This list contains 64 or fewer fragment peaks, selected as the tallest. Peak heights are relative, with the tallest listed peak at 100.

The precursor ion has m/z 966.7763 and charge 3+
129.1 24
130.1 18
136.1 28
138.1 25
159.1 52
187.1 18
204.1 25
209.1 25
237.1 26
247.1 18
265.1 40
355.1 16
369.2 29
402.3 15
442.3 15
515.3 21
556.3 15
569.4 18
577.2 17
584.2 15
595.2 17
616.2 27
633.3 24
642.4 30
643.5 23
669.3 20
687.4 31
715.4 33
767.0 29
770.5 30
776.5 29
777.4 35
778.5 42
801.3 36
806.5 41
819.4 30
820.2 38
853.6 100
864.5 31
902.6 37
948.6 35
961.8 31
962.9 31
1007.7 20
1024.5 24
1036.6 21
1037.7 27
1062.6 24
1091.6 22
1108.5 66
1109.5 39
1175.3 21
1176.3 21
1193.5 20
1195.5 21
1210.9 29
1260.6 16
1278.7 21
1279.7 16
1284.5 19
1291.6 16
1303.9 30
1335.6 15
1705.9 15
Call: EYWDYEAHVPSWGNQDDYQLVRK
Probability correct: 99%
Also possible: none in contention
Modified residues: none
Molecular formula: C132H180N34O41
Calculated monoisotopic mass: 2897.3045 Da
Matched intensity: 33%
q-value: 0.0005
From protein: Casein kinase II subunit alpha' (CSNK2A2, P19784)
Species: Homo sapiens
Observed mass: 2897.307 Da
Peaks accounted for: 129.1 is y1-18 | 136.1 is Imm-Y | 159.1 is Imm-W | 265.1 is a2 | 402.3 is y3 | 515.3 is y4 | 569.4 is y14^3 | 806.5 is y6 | 853.6 is y14^2 | 1036.6 is y8 | 1062.6 is y18-18^2 | 1175.3 is b9-18 | 1193.5 is b9 | 1210.9 is y20^2 | 1260.6 is y10-18 | 1278.7 is y10 | 1279.7 is y10 iso1 | 1303.9 is y21^2 | 1335.6 is y11 | 1705.9 is y14

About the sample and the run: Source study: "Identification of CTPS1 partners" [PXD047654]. The sample is from Homo sapiens. Experimental condition: strain: HEK293T; material: cells; extract: GFP-Trap immunoprecipitate, on-bead tryptic digest. Digestion: trypsin. Acquisition details: instrument Orbitrap Fusion, fragmentation HCD. Low-resolution MS/MS; allow 0.5 m/z on fragment masses.